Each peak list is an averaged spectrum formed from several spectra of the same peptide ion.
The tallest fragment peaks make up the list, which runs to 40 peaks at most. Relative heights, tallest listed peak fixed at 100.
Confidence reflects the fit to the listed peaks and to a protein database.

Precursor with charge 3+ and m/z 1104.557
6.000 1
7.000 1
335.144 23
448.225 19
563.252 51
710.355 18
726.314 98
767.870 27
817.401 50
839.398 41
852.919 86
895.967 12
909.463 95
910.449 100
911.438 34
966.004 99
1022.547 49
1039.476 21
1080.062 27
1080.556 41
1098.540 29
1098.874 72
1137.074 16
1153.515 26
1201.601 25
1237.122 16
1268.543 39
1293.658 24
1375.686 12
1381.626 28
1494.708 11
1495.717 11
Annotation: 966.004 is b18 2+ | 726.314 is y5 | 909.463 is b17 2+ | 852.919 is b16 2+ | 1098.874 is precursor-NH3 3+ | 563.252 is y4 | 817.401 is b15 2+ | 1022.547 is b19 2+ | 839.398 is y6 | 1080.556 is b20 2+ 13C | 1268.543 is y10 | 1098.540 is precursor-H2O 3+ | 1381.626 is y11 | 767.870 is b14 2+ | 1080.062 is b20 2+ | 1153.515 is y9 | 1201.601 is b22 2+ | 1293.658 is b24 2+ | 335.144 is y2 | 1039.476 is y8 | 448.225 is y3 | 710.355 is b13 2+ | 1137.074 is b21 2+ | 1237.122 is b23 2+ | 1495.717 is y12 13C | 1494.708 is y12
Candidate: NSVLSTHSLLEHTDVAILLDNEAIYDIC(cam)R 99%
PTMs: carbamidomethylation on C28
Molecular formula: C143H231N39O49S
Monoisotopic mass: 3310.6504 Da
Cleavages seen: 15 of 28

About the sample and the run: The origin of the sample is Zea mays. Fragmentation | CID.